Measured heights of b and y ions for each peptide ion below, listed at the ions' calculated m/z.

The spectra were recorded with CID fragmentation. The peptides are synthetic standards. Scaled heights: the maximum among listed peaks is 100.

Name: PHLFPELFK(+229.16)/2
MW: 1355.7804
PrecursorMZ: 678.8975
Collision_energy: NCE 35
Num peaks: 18
235.12 33 b2
348.20 11 b3
376.28 11 y1
431.77 3 y5²⁺
491.26 1 b8²⁺
495.27 26 b4
505.30 2 y6²⁺
523.34 11 y2
592.32 3 b5
630.37 11 y8²⁺
636.43 22 y3
721.37 3 b6
765.47 3 y4
834.45 6 b7
862.52 100 y5
981.52 9 b8
1009.59 32 y6
1122.68 20 y7

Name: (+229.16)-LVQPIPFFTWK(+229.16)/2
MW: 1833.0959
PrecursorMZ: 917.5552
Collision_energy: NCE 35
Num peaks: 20
343.25 29 b1
376.28 10 y1
442.32 37 b2
527.80 2 y6²⁺
562.36 13 y2
570.38 71 b3
663.40 16 y3
667.43 11 b4
780.52 50 b5
810.47 12 y4
957.54 2 y5
1024.64 5 b7
1054.59 100 y6
1167.68 6 y7
1171.71 6 b8
1264.73 93 y8
1272.76 5 b9
1392.79 12 y9
1458.83 3 b10
1491.86 16 y10

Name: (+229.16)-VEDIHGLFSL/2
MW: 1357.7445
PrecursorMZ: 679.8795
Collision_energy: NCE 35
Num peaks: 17
366.20 3 y3
393.73 2 y7²⁺
412.23 19 b5²⁺
440.74 95 b6²⁺
458.28 2 b2
497.28 100 b7²⁺
536.31 3 y5
570.82 88 b8²⁺
573.31 63 b3
614.33 45 b9²⁺
673.37 3 y6
686.39 12 b4
786.45 25 y7
823.45 28 b5
880.47 7 b6
901.48 1 y8
993.56 10 b7

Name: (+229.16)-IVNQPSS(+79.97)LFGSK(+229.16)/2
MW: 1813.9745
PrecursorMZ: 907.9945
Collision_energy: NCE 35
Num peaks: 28
343.25 19 b1
376.28 40 y1
442.32 16 b2
463.31 10 y2
474.24 3 y6²⁺
517.76 3 y7²⁺
520.33 15 y3
556.37 16 b3
566.29 1 y8²⁺
630.32 5 y9²⁺
667.40 14 y4
684.42 44 b4
687.34 7 y10²⁺
736.87 15 y11²⁺
780.48 31 y5
781.48 24 b5
868.51 100 b6
947.48 2 y6
1034.51 17 y7
1035.51 8 b7
1131.56 20 y8
1148.59 2 b8
1259.62 3 y9
1295.66 7 b9
1352.68 2 b10
1373.67 5 y10
1439.71 4 b11
1472.73 7 y11

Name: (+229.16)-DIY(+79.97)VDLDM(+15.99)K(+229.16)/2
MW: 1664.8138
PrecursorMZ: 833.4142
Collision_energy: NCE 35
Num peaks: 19
345.20 21 b1
376.28 19 y1
433.73 2 y5²⁺
458.28 15 b2
523.31 45 y2
604.78 17 y7²⁺
638.34 7 y3
661.32 8 y8²⁺
701.31 13 b3
751.42 46 y4
800.38 50 b4
866.45 9 y5
915.41 75 b5
965.52 7 y6
1028.49 10 b6
1143.52 100 b7
1208.55 6 y7
1290.55 9 b8
1321.63 11 y8

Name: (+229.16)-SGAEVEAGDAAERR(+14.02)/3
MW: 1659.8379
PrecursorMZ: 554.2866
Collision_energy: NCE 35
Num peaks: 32
173.12 25 y2²⁺
189.13 11 y1
237.64 2 y3²⁺
273.16 2 y4²⁺
308.68 100 y5²⁺
317.20 4 b1
345.24 10 y2
366.19 6 y6²⁺
374.22 3 b2
394.70 5 y7²⁺
430.22 64 y8²⁺
445.26 8 b3
474.28 4 y3
494.74 3 y9²⁺
544.28 39 y10²⁺
545.32 29 y4
574.30 35 b4
608.80 2 y11²⁺
616.35 5 y5
644.32 8 y12²⁺
672.83 8 y13²⁺
673.37 24 b5
731.38 2 y6
736.86 35 b13²⁺
788.40 2 y7
802.41 38 b6
859.44 3 y8
873.45 5 b7
930.47 2 b8
1045.50 34 b9
1187.57 1 b11
1316.62 14 b12

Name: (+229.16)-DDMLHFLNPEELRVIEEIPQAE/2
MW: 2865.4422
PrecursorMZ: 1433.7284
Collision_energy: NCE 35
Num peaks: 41
444.21 3 y4
460.22 17 b2
557.29 1 y5
591.26 8 b3
686.34 2 y6
704.35 17 b4
815.38 3 y7
826.43 1 y14²⁺
841.41 23 b5
842.42 6 b12²⁺
883.45 2 y15²⁺
920.47 3 b13²⁺
939.99 1 y16²⁺
970.00 9 b14²⁺
988.48 16 b6
1026.54 9 b15²⁺
1027.53 1 y9
1082.06 6 y18²⁺
1091.06 11 b16²⁺
1101.56 22 b7
1138.60 4 y19²⁺
1155.59 100 b17²⁺
1183.63 21 y10
1204.12 8 y20²⁺
1212.13 78 b18²⁺
1215.60 35 b8
1260.65 8 b19²⁺
1261.63 6 y21²⁺
1296.72 18 y11
1312.66 2 b9
1324.68 27 b20²⁺
1360.20 25 b21²⁺
1441.70 3 b10
1554.80 3 y13
1570.74 9 b11
1651.85 37 y14
1683.82 4 b12
1765.90 17 y15
1839.93 2 b13
1878.98 12 y16
1938.99 2 b14